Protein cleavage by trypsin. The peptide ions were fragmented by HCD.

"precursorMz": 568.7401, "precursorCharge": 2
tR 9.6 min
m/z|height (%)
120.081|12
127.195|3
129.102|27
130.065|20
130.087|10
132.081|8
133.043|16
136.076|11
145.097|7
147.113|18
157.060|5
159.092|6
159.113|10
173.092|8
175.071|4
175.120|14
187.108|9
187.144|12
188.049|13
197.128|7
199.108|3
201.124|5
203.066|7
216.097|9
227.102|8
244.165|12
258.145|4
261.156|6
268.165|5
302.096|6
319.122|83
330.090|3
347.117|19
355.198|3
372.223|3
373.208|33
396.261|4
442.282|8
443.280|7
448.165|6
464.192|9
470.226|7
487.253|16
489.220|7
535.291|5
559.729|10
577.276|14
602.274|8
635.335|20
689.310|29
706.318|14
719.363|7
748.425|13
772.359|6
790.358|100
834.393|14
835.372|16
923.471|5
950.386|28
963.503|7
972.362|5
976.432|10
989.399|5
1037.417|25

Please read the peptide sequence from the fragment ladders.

In neutral form, the 2+ precursor at m/z 568.7401 has a mass of 1135.466 Da.

y ladder (C-terminus first), start = water + proton (19.018):
y1 147.113: +128.095 = K
y3 373.208: +226.095 = perhaps E + P (order unknown)
y4 487.253: +114.045 = N
y5 602.274: +115.021 = D
y6 689.310: +87.036 = S
y7 790.358: +101.048 = T
y8 976.432: +186.074 = W
Spacing between the final y ion and MH+: 160.04 = C(+57.02)

b ions: N-terminus first, starting mass one proton (1.007):
b2 347.117: +346.110 = perhaps C(+57.02) + W (order unknown)
b3 448.165: +101.048 = T

That gives C(cam)WTSDN[gap 226.095]K; these steps do not settle the rest.

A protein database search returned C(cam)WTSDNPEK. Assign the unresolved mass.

PE weighs 226.095, for the gap of 226.095.
Peptide mass: 1135.460 Da (calculated).

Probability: 0.99
Ion assignments: {"790.358": "y7", "319.122": "a2", "373.208": "y3", "689.310": "y6", "129.102": "y1-H2O", "347.117": "b2", "147.113": "y1", "133.043": "a1", "487.253": "y4", "976.432": "y8", "559.729": "precursor-H2O++", "130.087": "y1-NH3", "602.274": "y5", "227.102": "int(PE)", "203.066": "int(SD)", "470.226": "y4-NH3", "448.165": "b3", "159.092": "imm(W)", "175.071": "int(SD-CO)", "258.145": "y2-H2O", "355.198": "y3-H2O", "199.108": "int(PE-CO)"}